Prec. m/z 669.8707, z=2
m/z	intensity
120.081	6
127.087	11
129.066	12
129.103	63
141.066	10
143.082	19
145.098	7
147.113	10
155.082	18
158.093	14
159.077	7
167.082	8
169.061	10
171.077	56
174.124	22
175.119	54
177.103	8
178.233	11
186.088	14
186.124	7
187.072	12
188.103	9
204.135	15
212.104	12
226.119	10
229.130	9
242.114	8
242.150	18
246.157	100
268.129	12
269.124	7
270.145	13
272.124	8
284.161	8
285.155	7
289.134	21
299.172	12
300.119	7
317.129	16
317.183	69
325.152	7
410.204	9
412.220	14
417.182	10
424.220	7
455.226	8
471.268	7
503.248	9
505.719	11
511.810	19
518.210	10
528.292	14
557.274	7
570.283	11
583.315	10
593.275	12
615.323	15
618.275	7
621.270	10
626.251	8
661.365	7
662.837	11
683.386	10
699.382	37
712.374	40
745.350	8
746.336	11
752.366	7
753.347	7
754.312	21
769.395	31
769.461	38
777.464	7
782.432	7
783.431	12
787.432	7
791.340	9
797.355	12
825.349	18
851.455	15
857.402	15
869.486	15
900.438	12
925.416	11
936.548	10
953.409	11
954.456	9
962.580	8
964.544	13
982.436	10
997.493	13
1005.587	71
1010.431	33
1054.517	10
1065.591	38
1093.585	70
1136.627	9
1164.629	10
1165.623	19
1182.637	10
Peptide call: (+57.02)-VC(+57.02)PRPLALEAR
P(correct): 75%
Labelled peaks: 246.157 = y2, 1005.587 = y9-NH3, 1093.585 = b9, 129.103 = a1, 175.119 = y1, 769.461 = y7, 1065.591 = a9, 289.134 = a2, 1165.623 = y10-NH3, 511.810 = y9++, 317.129 = b2, 851.455 = b7, 158.093 = y1-NH3, 964.544 = b8, 570.283 = b4, 936.548 = a8, 1182.637 = y10, 1164.629 = b10, 583.315 = y10-NH3++, 229.130 = y2-NH3, 1136.627 = a10, 661.365 = prec-NH3++

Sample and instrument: Organism: Homo sapiens. Conditions of this sample: material: nucleus pulposus; treatment: ex vivo explant culture with heavy arginine and lysine in hypoxia (1% oxygen); time: 7 days; medium: arginine- and lysine-free alpha-MEM with 10% dialysed FBS, Arg6 and Lys4. The protein sample was treated with trypsin for digestion. Which instrument and fragmentation? Orbitrap Fusion Lumos and HCD.